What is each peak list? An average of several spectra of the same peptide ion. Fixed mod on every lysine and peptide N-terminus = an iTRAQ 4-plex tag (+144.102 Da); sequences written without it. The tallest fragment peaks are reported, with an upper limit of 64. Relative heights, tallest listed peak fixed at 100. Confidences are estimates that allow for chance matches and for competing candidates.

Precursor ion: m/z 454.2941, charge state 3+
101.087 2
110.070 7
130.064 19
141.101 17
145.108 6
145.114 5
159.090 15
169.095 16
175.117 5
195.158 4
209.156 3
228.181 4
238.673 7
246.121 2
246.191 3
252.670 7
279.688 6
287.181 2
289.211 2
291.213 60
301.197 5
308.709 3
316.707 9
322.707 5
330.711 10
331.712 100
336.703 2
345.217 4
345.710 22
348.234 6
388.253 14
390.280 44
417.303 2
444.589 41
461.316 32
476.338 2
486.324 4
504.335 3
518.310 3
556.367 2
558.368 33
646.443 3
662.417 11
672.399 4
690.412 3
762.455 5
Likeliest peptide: KSWIPAVK, 0.99
Mods: only the fixed ones | Elemental formula: C57[13C]9H109N14[15N]3O13 | Explained intensity: 52% | Backbone bonds with an ion: 7 of 7
Fragment matches:
  141.101 internal-PA-CO
  145.108 cleaved tag
  159.090 Imm-W
  169.095 internal-PA
  209.156 b1++
  252.670 b2++
  279.688 y4++
  291.213 y1
  336.703 b3-H2O++
  345.710 b3++
  390.280 y2
  417.303 b1
  461.316 y3
  476.338 a2
  486.324 b2-H2O
  504.335 b2
  558.368 y4
  662.417 a3
  672.399 b3-H2O
  690.412 b3

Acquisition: Taxonomy: Arabidopsis thaliana. Peptides were fragmented with HCD.